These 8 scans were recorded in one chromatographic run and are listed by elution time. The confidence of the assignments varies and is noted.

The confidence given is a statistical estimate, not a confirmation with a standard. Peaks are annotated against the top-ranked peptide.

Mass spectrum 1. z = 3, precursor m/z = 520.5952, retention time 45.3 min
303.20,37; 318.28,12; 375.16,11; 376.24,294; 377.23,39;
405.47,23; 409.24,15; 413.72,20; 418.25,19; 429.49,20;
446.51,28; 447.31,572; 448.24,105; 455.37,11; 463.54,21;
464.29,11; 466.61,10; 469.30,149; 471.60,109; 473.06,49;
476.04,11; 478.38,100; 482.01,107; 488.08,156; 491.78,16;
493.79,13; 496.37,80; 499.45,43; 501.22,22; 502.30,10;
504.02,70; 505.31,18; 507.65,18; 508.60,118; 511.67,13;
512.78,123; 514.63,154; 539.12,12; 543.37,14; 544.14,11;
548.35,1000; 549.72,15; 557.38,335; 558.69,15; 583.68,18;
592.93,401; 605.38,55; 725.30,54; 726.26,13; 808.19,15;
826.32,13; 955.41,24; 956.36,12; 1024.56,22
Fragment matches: 303.20 -> y4++ | 376.24 -> y1 | 377.23 -> y1 13C | 447.31 -> y2 | 448.24 -> y2 13C | 469.30 -> b7-H2O++ | 478.38 -> b7++ | 488.08 -> prec-H3PO4+++ | 508.60 -> b9-H3PO4++ | 512.78 -> b8-H2O++ | 514.63 -> prec-H2O+++ | 548.35 -> b9-H2O++ | 557.38 -> b9++ | 592.93 -> b10++ | 605.38 -> y4 | 725.30 -> b5 | 726.26 -> b5 13C | 826.32 -> b6 | 955.41 -> b7 | 956.36 -> b7 13C
Assignment: (+229.16)-AGS(+79.97)AETESAAK(+229.16)
Certainty: 0.95
Precursor error: -0.5 ppm; Protein's organism: Mus musculus

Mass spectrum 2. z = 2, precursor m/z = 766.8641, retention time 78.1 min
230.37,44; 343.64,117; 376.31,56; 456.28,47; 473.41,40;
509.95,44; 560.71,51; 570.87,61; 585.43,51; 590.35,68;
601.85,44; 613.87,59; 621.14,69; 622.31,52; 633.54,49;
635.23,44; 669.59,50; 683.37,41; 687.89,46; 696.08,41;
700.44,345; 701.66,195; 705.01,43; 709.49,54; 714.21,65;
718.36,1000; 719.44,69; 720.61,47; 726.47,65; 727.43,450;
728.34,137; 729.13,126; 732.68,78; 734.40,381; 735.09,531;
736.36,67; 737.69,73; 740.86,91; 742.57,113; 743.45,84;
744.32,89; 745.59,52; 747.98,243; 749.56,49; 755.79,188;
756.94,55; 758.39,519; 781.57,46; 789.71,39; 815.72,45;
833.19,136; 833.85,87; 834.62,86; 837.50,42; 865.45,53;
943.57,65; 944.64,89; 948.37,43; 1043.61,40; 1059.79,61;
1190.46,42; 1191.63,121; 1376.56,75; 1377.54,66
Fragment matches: 456.28 -> b2 | 585.43 -> b3 | 590.35 -> y4 | 700.44 -> b4 | 718.36 -> prec-H3PO4++ | 833.19 -> y6 | 943.57 -> b6 | 948.37 -> y7 | 1190.46 -> y9
Assignment: (+229.16)-LIEDNEYT(+79.97)AR
Certainty: 0.80
Also possible: (+229.16)-LIEDNEY(+79.97)TAR [0.15]
The peaks do not settle the modification site.

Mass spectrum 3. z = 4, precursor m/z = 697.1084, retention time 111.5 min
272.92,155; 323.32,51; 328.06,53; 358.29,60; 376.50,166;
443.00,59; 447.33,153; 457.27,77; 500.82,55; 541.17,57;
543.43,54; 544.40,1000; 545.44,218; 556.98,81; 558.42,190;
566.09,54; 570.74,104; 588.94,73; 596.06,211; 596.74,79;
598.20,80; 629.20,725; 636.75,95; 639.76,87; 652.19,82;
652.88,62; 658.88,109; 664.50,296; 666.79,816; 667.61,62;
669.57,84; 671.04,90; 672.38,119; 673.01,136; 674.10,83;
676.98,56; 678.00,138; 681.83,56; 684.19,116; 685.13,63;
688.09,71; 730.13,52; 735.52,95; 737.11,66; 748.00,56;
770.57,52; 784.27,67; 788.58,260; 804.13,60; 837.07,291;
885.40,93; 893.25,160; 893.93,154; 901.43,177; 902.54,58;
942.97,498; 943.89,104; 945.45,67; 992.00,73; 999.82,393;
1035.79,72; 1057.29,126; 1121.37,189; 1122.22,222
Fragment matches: 272.92 -> y3++ | 358.29 -> y1-H2O | 376.50 -> y1 | 447.33 -> y2 | 544.40 -> y3 | 545.44 -> y3 13C | 673.01 -> prec-H3PO4++++ | 788.58 -> y5 | 837.07 -> b12++ | 885.40 -> b7 | 901.43 -> y6 | 942.97 -> b14++ | 999.82 -> b15++ | 1057.29 -> b16++ | 1121.37 -> b18-H3PO4++ or b17++
Assignment: (+229.16)-GSAEGS(+79.97)SDEEGK(+229.16)LVIDEPAK(+229.16)
Certainty: 0.40
Also possible: (+229.16)-GS(+79.97)AEGSSDEEGK(+229.16)LVIDEPAK(+229.16) [0.35]; (+229.16)-GSAEGSS(+79.97)DEEGK(+229.16)LVIDEPAK(+229.16) [0.20]
The peaks do not settle the modification site.
Protein's organism: Mus musculus

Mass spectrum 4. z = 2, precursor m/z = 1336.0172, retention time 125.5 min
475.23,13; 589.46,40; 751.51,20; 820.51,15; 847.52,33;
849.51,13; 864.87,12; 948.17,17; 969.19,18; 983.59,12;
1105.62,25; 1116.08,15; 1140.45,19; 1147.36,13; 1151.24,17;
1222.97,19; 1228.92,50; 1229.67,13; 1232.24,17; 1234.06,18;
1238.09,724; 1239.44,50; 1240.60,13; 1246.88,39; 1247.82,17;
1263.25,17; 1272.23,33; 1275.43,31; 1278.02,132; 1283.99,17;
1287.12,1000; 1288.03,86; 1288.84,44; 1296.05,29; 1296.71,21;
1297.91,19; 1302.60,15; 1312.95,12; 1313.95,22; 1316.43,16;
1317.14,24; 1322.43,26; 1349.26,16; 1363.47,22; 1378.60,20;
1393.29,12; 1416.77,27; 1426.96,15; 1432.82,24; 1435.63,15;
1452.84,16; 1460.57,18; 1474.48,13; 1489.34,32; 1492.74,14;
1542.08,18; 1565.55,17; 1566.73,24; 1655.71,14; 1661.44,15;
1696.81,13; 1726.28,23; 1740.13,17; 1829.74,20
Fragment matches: 589.46 -> y7 | 751.51 -> b7-H3PO4 | 847.52 -> y9 | 1105.62 -> y11 | 1287.12 -> prec-H3PO4++ | 1566.73 -> b12
Assignment: (+229.16)-AGPLGGS(+79.97)S(+79.97)YEEEEEEEGGGGGER
Certainty: 0.75
Also possible: (+229.16)-AGPLGGS(+79.97)SY(+79.97)EEEEEEEGGGGGER [0.10]
The peaks do not settle the modification site.
Protein's organism: Mus musculus

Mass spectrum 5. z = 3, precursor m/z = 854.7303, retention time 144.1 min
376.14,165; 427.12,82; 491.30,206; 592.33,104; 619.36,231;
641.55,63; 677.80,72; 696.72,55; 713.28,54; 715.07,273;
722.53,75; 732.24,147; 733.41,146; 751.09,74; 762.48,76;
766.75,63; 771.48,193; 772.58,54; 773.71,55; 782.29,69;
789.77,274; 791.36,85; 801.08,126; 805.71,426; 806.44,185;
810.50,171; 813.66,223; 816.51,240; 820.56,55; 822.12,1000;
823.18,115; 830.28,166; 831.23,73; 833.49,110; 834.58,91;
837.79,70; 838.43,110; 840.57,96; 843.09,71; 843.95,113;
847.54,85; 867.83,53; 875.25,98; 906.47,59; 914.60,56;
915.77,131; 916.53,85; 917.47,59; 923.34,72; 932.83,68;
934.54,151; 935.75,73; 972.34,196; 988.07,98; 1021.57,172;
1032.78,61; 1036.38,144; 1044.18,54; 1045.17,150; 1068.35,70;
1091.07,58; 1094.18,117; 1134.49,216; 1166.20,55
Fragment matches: 376.14 -> y1 | 491.30 -> y2 | 619.36 -> y3 | 715.07 -> b9++ | 722.53 -> b10-H3PO4++ | 771.48 -> b10++ | 805.71 -> b11-H2O++ | 822.12 -> prec-H3PO4+++ | 847.54 -> y5 | 915.77 -> b13++ | 923.34 -> b14-H3PO4++ | 934.54 -> y6 | 972.34 -> b14++ | 1021.57 -> y7 | 1036.38 -> b15++ | 1045.17 -> b16-H3PO4++ | 1094.18 -> b16++ | 1134.49 -> y8
Assignment: (+229.16)-S(+79.97)RSLSES(+79.97)YELSSDLQDK(+229.16)
Certainty: 0.15
Also possible: (+229.16)-S(+79.97)RSLSESY(+79.97)ELSSDLQDK(+229.16) [0.15]; (+229.16)-SRSLSES(+79.97)Y(+79.97)ELSSDLQDK(+229.16) [0.10]; (+229.16)-SRS(+79.97)LSES(+79.97)YELSSDLQDK(+229.16) [0.10]
The peaks do not settle the modification site.

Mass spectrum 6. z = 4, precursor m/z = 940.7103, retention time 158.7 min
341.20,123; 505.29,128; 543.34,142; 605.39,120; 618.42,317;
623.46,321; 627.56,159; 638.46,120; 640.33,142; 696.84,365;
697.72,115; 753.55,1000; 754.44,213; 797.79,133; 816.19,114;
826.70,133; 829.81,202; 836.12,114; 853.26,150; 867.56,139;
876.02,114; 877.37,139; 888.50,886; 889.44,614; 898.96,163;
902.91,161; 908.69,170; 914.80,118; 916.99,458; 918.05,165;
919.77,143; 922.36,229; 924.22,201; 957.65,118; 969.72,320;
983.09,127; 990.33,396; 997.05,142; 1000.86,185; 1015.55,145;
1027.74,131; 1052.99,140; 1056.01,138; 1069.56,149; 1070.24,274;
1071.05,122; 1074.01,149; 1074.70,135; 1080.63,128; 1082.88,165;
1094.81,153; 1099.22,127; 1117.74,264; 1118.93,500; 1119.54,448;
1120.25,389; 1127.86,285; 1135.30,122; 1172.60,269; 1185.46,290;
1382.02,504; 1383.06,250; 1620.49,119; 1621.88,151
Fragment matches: 605.39 -> y3 | 623.46 -> y7++ | 696.84 -> y8++ | 753.55 -> y9++ | 888.50 -> y6 | 889.44 -> y6 13C | 990.33 -> b16-H2O++ | 997.05 -> y14++ | 1069.56 -> b8 or b18-H2O++ | 1118.93 -> b19-H2O++ | 1127.86 -> b19++ | 1135.30 -> y16++ | 1185.46 -> a10 | 1382.02 -> y21++ | 1620.49 -> b13 or b26-NH3++
Assignment: (+229.16)-TEDGT(+79.97)ANAGSDYEFTEGTVIFK(+229.16)PGETQK(+229.16)
Certainty: 0.35
Also possible: (+229.16)-TEDGTANAGS(+79.97)DYEFTEGTVIFK(+229.16)PGETQK(+229.16) [0.25]; (+229.16)-TEDGTANAGSDY(+79.97)EFTEGTVIFK(+229.16)PGETQK(+229.16) [0.20]; (+229.16)-T(+79.97)EDGTANAGSDYEFTEGTVIFK(+229.16)PGETQK(+229.16) [0.10]
The peaks do not settle the modification site.

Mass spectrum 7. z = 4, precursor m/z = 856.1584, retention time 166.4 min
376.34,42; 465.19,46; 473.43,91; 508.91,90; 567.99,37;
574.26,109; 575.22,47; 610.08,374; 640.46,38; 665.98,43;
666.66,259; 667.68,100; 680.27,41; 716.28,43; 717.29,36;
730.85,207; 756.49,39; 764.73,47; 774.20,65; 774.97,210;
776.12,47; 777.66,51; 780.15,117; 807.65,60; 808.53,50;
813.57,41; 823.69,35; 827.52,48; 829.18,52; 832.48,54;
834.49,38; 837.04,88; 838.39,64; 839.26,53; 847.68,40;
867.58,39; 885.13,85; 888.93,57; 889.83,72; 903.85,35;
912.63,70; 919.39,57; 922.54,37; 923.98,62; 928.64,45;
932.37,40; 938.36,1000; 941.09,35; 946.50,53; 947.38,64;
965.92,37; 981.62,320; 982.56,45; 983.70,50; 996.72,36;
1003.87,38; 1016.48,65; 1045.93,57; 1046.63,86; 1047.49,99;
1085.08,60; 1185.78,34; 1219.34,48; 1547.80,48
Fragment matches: 376.34 -> y1 | 473.43 -> y2 | 508.91 -> b7++ | 574.26 -> b8++ | 610.08 -> b9++ | 640.46 -> y3 | 666.66 -> b10++ | 730.85 -> b11++ | 756.49 -> b5 | 888.93 -> y15-H3PO4++ | 932.37 -> y16-H3PO4++ | 938.36 -> y15++ | 981.62 -> y16++ | 1016.48 -> b7 | 1045.93 -> y17++ | 1547.80 -> b12
Assignment: (+229.16)-TPQSLEMMAIESPPPSEPAAAEC(+57.02)QS(+79.97)PK(+229.16)
Certainty: 0.90
Precursor error: -0.4 ppm; Protein's organism: Mus musculus

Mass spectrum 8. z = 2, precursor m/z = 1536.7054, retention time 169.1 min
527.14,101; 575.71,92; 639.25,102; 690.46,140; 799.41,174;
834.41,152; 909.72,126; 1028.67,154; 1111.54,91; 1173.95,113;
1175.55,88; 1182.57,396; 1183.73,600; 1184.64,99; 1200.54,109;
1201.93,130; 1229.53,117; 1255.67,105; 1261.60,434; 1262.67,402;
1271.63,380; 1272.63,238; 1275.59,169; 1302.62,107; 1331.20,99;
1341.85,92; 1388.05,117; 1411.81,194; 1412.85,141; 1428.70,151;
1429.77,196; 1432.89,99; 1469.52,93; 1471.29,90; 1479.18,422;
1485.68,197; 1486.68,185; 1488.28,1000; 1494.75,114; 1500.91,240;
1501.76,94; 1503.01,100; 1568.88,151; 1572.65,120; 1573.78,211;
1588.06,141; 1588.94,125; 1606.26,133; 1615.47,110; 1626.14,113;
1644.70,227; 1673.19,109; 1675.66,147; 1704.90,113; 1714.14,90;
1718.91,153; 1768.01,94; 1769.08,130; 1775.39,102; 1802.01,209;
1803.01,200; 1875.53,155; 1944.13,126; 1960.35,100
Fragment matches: 639.25 -> b8-H2O | 690.46 -> y5 | 799.41 -> b10 | 834.41 -> y7 | 1028.67 -> b13 | 1111.54 -> b14-H2O | 1182.57 -> b15-H2O | 1200.54 -> b15 | 1261.60 -> y12 | 1262.67 -> y12 13C | 1271.63 -> b16 | 1272.63 -> b16 13C | 1411.81 -> b18-H2O | 1412.85 -> b18-H2O 13C | 1428.70 -> y13 | 1429.77 -> b18 | 1485.68 -> y14 | 1486.68 -> y14 13C | 1500.91 -> b19 | 1501.76 -> b19 13C | 1572.65 -> y15 | 1644.70 -> b21 | 1802.01 -> y18 | 1803.01 -> y18 13C | 1944.13 -> y20
Assignment: (+42.01)-AASAAATAAASAATAASAASGS(+79.97)PGSGEGSAGGEK(+229.16)
Certainty: 0.85
Precursor error: +2.6 ppm; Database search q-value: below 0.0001; Protein's organism: Mus musculus

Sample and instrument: The sample was prepared from Mus musculus. Striatum lysed in RIPA, acetone precipitated, reduced/alkylated, trypsin digested, TMT labelled and pooled; phosphopeptides enriched with Fe-NTA; nanoLC on PepMap C18 (240 min gradient), Orbitrap Fusion SPS-MS3. The sample: material: striatum; treatment: L-DOPA; extract: phosphopeptide enrichment (Fe-NTA). Digested with trypsin. These are CID spectra acquired on Orbitrap Fusion. The fragment scans are low resolution (about ±0.5 m/z).